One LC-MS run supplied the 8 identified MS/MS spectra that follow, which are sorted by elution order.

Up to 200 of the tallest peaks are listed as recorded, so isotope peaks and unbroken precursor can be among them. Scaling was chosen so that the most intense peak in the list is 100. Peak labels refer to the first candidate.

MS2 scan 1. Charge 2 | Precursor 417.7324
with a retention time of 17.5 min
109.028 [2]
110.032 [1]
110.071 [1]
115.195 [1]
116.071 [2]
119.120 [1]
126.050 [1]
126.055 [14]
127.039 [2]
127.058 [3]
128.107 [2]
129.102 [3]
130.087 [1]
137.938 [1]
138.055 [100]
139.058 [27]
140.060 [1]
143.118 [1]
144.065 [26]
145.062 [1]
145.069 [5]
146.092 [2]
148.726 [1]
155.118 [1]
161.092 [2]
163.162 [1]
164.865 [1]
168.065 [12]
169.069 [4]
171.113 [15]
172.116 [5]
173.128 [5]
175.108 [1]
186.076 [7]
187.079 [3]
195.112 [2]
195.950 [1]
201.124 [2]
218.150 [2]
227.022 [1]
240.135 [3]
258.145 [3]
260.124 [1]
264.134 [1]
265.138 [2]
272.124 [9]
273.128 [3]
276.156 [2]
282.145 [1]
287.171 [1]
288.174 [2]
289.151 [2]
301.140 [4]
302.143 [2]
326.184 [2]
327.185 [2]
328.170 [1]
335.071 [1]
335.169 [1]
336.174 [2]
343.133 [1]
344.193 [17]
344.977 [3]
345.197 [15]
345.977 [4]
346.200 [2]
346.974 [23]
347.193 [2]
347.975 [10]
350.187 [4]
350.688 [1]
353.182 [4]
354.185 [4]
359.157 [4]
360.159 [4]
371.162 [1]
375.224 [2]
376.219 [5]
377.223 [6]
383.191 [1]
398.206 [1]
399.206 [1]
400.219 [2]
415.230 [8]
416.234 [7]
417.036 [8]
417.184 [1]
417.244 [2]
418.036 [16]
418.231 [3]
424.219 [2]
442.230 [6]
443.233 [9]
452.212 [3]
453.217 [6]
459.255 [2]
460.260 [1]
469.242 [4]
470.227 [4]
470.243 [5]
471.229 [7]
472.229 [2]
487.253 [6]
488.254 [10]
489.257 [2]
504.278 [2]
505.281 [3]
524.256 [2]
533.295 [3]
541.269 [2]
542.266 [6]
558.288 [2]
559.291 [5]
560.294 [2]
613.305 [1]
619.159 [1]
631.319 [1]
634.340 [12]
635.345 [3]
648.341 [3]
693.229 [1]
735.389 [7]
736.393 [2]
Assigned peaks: 276.16 y2 +EK, 375.22 y3 +V, 533.30 y5 +GT, 634.34 y6 +T, 735.39 y7 +T, 201.12 b2 +VT, 129.10 y1-H2O, 130.09 y1-NH3, 258.15 y2-H2O, 442.23 b5-H2O, 173.13 a2, 635.35 y6 iso1, 736.39 y7 iso1
Potential peptides:
* VTTGTVEK (90%)
Calculated monoisotopic mass: 833.4494 Da
Share of listed intensity explained: 9%
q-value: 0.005

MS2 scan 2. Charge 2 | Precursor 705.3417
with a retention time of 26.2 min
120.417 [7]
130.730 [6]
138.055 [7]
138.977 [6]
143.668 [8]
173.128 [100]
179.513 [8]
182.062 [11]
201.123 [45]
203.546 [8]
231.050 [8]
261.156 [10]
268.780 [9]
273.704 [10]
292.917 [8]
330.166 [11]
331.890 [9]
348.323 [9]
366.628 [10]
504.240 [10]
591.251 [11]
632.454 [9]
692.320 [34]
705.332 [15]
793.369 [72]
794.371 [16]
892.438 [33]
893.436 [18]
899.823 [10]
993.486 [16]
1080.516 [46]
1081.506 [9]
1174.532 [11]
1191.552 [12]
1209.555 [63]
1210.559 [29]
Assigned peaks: 261.16 y2 +NK, 504.24 y4 +NE, 692.32 y6 +ST, 793.37 y7 +T, 892.44 y8 +V, 993.49 y9 +T, 1080.52 y10 +S, 1209.56 y11 +E, 201.12 b2 +TV, 330.17 b3 +E, 1191.55 y11-H2O, 173.13 a2, 794.37 y7 iso1, 893.44 y8 iso1, 1210.56 y11 iso1
Potential peptides:
* TVESTVTSTNENK (99%)
Calculated monoisotopic mass: 1408.6682 Da
Share of listed intensity explained: 73%
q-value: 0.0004

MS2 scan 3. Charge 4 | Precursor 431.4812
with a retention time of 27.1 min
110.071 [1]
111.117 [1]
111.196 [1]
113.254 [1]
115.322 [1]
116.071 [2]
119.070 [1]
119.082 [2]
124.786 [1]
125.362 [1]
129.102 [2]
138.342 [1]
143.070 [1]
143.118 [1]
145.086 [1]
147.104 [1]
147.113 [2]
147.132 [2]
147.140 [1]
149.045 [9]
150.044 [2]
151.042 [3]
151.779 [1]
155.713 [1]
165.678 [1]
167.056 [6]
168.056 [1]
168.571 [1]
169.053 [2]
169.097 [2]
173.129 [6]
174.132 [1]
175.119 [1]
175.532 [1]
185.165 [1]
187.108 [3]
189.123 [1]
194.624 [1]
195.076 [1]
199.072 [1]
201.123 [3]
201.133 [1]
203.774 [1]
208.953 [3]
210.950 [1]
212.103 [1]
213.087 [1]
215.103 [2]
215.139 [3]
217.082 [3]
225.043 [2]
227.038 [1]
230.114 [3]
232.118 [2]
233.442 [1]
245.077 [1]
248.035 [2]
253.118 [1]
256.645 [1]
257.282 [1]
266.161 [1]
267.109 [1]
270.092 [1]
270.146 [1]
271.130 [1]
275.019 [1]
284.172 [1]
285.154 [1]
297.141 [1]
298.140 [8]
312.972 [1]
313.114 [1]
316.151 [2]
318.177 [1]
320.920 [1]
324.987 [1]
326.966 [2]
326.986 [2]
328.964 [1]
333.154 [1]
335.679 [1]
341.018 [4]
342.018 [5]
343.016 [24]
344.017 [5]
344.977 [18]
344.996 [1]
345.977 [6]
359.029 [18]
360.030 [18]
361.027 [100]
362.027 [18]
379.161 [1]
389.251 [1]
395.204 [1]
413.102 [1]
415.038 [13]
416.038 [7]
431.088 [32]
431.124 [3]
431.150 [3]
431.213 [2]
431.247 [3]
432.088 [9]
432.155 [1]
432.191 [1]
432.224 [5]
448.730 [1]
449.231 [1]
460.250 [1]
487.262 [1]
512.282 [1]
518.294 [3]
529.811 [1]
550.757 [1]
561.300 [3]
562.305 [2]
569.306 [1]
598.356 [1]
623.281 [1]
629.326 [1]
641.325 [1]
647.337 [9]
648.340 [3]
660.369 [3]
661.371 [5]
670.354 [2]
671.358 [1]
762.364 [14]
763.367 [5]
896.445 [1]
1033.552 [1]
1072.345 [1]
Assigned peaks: 147.11 y1 +K, 284.17 y2 +H, 512.28 y4 +VE, 256.65 y4 2+, 569.31 y5 +G, 285.15 y5 2+, 670.35 y6 +T, 335.68 y6 2+, 896.45 y8 +PE, 448.73 y8 2+, 641.33 y11 2+ +KEQ, 230.11 b2 +TQ, 129.10 y1-H2O, 266.16 y2-H2O, 395.20 y3-H2O, 212.10 b2-H2O, 213.09 b2-NH3, 647.34 b12-NH3 2+, 110.07 immonium H, 449.23 y8 2+ iso1, 671.36 y6 iso1
Potential peptides:
* TQVIKEQPETGVEHK (90%)
Calculated monoisotopic mass: 1721.8948 Da
Share of listed intensity explained: 7%
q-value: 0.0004

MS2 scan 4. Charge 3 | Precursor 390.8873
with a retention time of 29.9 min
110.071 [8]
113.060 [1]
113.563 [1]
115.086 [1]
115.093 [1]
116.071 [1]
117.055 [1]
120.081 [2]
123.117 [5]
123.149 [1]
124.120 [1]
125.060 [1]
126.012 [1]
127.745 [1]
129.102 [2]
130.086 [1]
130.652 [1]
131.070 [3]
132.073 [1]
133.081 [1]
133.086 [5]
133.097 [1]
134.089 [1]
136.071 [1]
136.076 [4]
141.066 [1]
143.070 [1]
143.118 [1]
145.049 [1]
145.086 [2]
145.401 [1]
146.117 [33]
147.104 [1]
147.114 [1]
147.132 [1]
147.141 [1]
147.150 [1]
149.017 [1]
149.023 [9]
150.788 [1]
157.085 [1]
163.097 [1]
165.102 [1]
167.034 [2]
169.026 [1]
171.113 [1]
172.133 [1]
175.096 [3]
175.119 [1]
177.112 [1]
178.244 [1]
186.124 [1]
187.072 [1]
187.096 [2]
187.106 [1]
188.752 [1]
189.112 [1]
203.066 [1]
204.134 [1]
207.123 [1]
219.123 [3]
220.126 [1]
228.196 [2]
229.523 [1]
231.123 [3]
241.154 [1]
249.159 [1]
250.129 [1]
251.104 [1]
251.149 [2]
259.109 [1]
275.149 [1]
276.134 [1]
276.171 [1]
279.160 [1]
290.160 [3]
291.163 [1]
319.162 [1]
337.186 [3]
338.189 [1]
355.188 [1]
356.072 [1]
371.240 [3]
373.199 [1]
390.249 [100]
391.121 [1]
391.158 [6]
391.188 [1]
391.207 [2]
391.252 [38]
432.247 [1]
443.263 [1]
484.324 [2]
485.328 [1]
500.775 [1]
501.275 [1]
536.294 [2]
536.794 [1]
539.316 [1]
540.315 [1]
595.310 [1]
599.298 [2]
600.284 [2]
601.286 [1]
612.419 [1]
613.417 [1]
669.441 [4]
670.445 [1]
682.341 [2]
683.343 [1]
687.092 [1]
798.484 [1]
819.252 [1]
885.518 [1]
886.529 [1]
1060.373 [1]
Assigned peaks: 175.12 y1 +R, 371.24 y3 +PV, 186.12 y3 2+, 484.32 y4 +I, 612.42 y5 +K, 669.44 y6 +G, 798.48 y7 +E, 885.52 y8 +S, 443.26 y8 2+, 500.78 y9 2+ +D, 536.29 y10 2+ +A, 171.11 b2 +VA, 143.12 a2, 485.33 y4 iso1, 501.28 y9 2+ iso1, 536.79 y10 2+ iso1, 613.42 y5 iso1, 670.45 y6 iso1, 886.53 y8 iso1
Potential peptides:
* VADSEGKIPVR (90%)
Calculated monoisotopic mass: 1169.6404 Da
Share of listed intensity explained: 8%
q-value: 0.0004

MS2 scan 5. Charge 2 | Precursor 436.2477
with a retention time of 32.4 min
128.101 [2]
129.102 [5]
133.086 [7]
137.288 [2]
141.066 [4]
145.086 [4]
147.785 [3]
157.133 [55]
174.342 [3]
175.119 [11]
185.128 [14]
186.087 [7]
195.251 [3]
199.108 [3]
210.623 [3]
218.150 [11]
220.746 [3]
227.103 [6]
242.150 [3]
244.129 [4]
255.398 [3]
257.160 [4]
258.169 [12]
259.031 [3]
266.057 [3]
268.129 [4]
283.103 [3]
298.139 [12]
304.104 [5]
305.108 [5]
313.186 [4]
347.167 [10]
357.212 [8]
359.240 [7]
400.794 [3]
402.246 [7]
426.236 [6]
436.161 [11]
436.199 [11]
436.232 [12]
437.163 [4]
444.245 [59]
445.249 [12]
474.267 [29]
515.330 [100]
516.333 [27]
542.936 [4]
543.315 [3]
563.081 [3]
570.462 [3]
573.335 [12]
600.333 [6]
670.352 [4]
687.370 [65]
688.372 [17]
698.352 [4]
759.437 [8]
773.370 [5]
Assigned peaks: 218.15 y2 +AK, 444.25 y4 +PE, 543.32 y5 +V, 600.33 y6 +G, 687.37 y7 +S, 185.13 b2 +AL, 129.10 y1-H2O, 426.24 y4-H2O, 157.13 a2, 199.11 internal PE-CO, 227.10 internal PE, 244.13 internal SGV, 298.14 internal PEA, 357.21 internal LSGV, 445.25 y4 iso1, 688.37 y7 iso1
Potential peptides:
* ALSGVPEAK (99%)
Calculated monoisotopic mass: 870.4811 Da
Share of listed intensity explained: 44%
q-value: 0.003
Likely interfering peptide: GGANVDALR (2+), giving 175.12 y1, 186.09 b3, 359.24 y3, 474.27 y4, 573.34 y5

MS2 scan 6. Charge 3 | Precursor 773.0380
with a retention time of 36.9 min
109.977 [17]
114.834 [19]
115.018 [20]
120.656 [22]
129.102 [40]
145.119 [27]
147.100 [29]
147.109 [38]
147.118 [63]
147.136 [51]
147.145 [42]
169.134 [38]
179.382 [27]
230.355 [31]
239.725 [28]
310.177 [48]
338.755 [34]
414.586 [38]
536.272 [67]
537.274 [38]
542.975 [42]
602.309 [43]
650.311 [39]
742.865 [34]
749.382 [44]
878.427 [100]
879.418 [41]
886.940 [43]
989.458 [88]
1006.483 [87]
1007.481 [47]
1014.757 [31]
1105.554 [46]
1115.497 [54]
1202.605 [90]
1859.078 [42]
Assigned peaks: 310.18 y2 +YK, 536.27 y4 +PE, 650.31 y5 +N, 749.38 y6 +V, 878.43 y7 +E, 1006.48 y8 +Q, 1105.55 y9 +V, 1202.61 y10 +P, 886.94 y16 2+, 1115.50 b11, 129.10 y1-H2O, 989.46 y8-NH3, 537.27 y4 iso1, 1007.48 y8 iso1
Potential peptides:
* GTQEEGKEGQAPVQEVNPEYK (90%)
Calculated monoisotopic mass: 2316.0870 Da
Share of listed intensity explained: 52%
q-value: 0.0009

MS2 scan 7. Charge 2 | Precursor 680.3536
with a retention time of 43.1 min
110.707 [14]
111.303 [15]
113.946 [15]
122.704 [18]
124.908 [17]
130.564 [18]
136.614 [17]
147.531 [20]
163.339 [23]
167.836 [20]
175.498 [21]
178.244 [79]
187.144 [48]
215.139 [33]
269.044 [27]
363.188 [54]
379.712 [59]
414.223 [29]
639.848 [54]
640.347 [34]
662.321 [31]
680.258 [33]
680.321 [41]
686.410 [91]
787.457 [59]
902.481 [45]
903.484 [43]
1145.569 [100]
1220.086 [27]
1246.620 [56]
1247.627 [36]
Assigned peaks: 363.19 y3 +SEK, 686.41 y6 +PII, 787.46 y7 +T, 902.48 y8 +D, 1145.57 y10 +DQ, 1246.62 y11 +T, 215.14 b2 +IT, 187.14 a2, 903.48 y8 iso1, 1247.63 y11 iso1
Potential peptides:
* ITDQDTPIISEK (99%)
Calculated monoisotopic mass: 1358.6929 Da
Share of listed intensity explained: 48%
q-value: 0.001

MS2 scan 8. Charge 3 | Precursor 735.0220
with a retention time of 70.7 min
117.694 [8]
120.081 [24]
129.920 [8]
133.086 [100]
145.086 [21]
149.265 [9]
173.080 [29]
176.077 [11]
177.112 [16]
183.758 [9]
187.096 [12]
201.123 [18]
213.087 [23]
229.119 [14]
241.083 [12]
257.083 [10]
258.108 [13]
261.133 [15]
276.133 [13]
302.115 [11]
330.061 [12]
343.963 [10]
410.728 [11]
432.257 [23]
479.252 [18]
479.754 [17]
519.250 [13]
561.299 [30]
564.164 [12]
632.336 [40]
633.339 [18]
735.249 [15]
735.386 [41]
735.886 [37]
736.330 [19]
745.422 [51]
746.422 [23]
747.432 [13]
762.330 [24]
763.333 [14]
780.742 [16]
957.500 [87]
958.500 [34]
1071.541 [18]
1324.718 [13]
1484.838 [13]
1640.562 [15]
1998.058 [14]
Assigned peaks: 432.26 y4, 561.30 y5 +E, 632.34 y6 +A, 745.42 y7 +L, 957.50 y9 +PD, 479.25 y9 2+, 1071.54 y10 +N, 229.12 b2 +ID, 762.33 b6, 201.12 a2, 213.09 internal PD, 258.11 internal QE, 276.13 internal FQ, 120.08 immonium F, 479.75 y9 2+ iso1, 633.34 y6 iso1, 746.42 y7 iso1, 747.43 y7 iso2, 763.33 b6 iso1, 958.50 y9 iso1
Potential peptides:
* IDFQEEIQENPDLAEGTVR (90%)
Calculated monoisotopic mass: 2202.0441 Da
Share of listed intensity explained: 50%
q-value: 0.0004

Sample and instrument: The specimen is from Streptococcus pneumoniae. Cells grown 18 h on Columbia blood agar, washed in PBS, immobilised in LPI flow cells, surface-shaved with trypsin 20 min, overnight digestion, desalted; nanoLC C18, 90 min gradient, Orbitrap DDA HCD, label-free quantification. Sample conditions: strain: CCUG 17113; material: intact cells (surface-shaved peptides); medium: Columbia agar with 5% horse blood; time: 18 h (stationary phase); extract: trypsin surface shaving; method: Orbitrap Fusion Lumos, DDA. Digestion enzyme: trypsin.